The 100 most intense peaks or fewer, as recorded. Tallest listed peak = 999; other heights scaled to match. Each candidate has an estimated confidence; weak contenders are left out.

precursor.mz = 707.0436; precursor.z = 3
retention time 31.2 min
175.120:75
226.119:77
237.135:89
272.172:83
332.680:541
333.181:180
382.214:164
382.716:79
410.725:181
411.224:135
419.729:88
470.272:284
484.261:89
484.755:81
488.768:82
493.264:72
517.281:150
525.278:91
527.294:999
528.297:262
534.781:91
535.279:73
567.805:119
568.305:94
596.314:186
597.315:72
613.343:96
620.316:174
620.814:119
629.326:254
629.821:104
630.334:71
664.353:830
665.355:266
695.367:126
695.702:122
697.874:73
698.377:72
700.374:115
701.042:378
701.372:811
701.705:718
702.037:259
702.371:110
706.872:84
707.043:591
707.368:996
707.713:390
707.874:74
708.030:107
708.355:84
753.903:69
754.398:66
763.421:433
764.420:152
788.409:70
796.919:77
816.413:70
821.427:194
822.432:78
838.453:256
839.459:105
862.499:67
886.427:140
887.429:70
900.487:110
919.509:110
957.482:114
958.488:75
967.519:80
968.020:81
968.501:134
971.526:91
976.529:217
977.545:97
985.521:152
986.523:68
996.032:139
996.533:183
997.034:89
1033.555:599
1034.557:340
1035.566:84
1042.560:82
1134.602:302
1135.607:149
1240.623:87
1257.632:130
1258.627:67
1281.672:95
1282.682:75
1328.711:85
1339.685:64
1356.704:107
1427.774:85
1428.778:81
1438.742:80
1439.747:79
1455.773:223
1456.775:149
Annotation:
y1 +R	175.120
y2 +P	272.172
y4 +PT	470.272
y5 +G	527.294
y6 +H	664.353
y6++	332.680
y7 +V	763.421
y7++	382.214
y9 +GV	919.509
y10 +G	976.529
y10++	488.768
y11 +G	1033.555
y11++	517.281
y12 +T	1134.602
y12++	567.805
y13 +F	1281.672
y19++	967.519
y20++ +G	996.032
b6	613.343
b8 +PQ	838.453
b8++	419.729
b9 +F	985.521
b9++	493.264
b13	1257.632
b13++	629.326
b14 +V	1356.704
b15 +V	1455.773
b16++ +H	796.919
b5-NH3	525.278
b6-NH3	596.314
b8-NH3	821.427
b8-H2O++	410.725
b9-NH3	968.501
b9-H2O++	484.261
b9-NH3++	484.755
b10-H2O++	534.781
b13-H2O++	620.316
b14-NH3	1339.685
b15-NH3	1438.742
b16-NH3++	788.409
a14	1328.711
a15	1427.774
p-H2O+++	701.042
p-NH3+++	701.372
p+++	707.043
internal-PQ	226.119
internal-VH	237.135
y6++ isotope	333.181
y7++ isotope	382.716
b8-H2O++ isotope	411.224
y5 isotope	528.297
b10-H2O++ isotope	535.279
y12++ isotope	568.305
b6-NH3 isotope	597.315
b13-H2O++ isotope	620.814
y6 isotope	665.355
p-NH3+++ isotope	701.705
p-NH3+++ 2nd isotope	702.037
p-NH3+++ 3rd isotope	702.371
y7 isotope	764.420
b8-NH3 isotope	822.432
b8 isotope	839.459
y19++ isotope	968.020
b9 isotope	986.523
y20++ isotope	996.533
y20++ 2nd isotope	997.034
y11 isotope	1034.557
y11 2nd isotope	1035.566
y12 isotope	1135.607
b13 isotope	1258.627
y13 isotope	1282.682
a15 isotope	1428.778
b15-NH3 isotope	1439.747
b15 isotope	1456.775
Leading candidate: QGSLRAPQFTGGGVVHGPTPR (confident, 99%)
Mods: none
Molecular formula: C92H147N31O27
Mass error: +0.3 ppm
Cleavages seen: 15 of 20
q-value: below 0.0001
Protein match: Large ribosomal subunit protein uL4 (rplD, Q0RRS0)
Protein positions: 89-109
Taxon: Frankia alni
Order not shown by the fragments: S3-A6, P7-Q8, P18-T19

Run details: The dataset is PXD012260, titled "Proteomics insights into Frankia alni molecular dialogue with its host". Taxon: Frankia alni ACN14a. Experimental condition: strain: ACN14a. Digestion of the proteins employed trypsin. The data come from Q Exactive.